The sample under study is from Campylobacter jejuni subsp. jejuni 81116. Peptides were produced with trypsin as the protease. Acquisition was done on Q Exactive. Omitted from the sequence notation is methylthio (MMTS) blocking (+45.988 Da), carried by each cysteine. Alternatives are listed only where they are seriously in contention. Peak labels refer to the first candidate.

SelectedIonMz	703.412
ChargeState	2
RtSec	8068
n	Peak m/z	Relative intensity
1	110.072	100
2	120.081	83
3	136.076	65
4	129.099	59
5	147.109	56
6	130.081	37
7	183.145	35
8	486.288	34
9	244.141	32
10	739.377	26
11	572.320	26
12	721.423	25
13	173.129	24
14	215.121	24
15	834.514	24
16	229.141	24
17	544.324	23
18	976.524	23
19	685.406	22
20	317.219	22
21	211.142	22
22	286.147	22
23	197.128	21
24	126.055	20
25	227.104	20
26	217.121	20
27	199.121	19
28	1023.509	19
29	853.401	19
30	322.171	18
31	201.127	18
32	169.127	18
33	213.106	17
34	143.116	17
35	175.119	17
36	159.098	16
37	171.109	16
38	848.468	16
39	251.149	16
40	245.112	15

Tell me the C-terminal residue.
K = lysine.

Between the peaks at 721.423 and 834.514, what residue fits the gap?
The spacing comes out at 113.091. That corresponds to leucine or isoleucine (L/I), residue mass 113.084.

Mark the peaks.
317.219 is y(3) +GLK; 721.423 is y(6) +YQI; 834.514 is y(7) +L; 486.288 is y(8)++ +H; 572.320 is b(5); 685.406 is b(6) +L; 848.468 is b(7) +Y; 976.524 is b(8) +Q; 197.128 is a(2); 544.324 is a(5); 110.072 is imm(H); 136.076 is imm(Y)

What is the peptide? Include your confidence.
[Gln->pyro-Glu]-QLPLHLYQIGLK - secure, 99%

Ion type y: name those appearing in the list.
y3, y6, y7 and y8.

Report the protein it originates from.
Proline--tRNA ligase (proS, A8FKW6), residues 127 to 138.

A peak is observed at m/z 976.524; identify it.
m/z 976.524 is assigned as b(8), that is, the first 8 residues (QLPLHLYQ), charge 1+.